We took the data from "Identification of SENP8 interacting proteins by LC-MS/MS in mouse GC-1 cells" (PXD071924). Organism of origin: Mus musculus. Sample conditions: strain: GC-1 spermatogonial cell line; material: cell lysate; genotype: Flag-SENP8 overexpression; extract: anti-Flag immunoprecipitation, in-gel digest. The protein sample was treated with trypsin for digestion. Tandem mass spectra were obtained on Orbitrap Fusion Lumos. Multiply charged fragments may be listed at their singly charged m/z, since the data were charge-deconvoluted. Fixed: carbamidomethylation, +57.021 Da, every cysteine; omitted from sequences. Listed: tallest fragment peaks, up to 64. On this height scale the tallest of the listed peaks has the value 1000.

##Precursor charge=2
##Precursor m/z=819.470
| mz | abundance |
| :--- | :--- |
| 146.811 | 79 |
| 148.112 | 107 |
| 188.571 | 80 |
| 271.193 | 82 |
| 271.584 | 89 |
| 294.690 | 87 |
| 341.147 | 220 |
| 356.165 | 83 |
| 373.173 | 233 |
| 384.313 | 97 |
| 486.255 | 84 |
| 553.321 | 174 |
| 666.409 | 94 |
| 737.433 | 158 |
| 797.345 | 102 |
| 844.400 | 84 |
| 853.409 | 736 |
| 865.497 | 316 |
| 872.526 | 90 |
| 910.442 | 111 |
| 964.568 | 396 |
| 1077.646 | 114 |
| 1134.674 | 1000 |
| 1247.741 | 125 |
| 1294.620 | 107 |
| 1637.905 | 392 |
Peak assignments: 553.321 -> y5, 666.409 -> y6 +L, 737.433 -> y7 +A, 865.497 -> y8 +Q, 964.568 -> y9 +V, 1077.646 -> y10 +L, 1134.674 -> y11 +G, 1247.741 -> y12 +I, 373.173 -> b4-H2O, 486.255 -> b5-H2O
Sequences that fit:
- STTTIGLVQALGAHLR (high)
Modified residues: none; Elemental formula: C71H124N22O22; Matched intensity: 51%; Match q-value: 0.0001; Source protein: C-1-tetrahydrofolate synthase, cytoplasmic (Mthfd1, Q922D8); Location: 387-402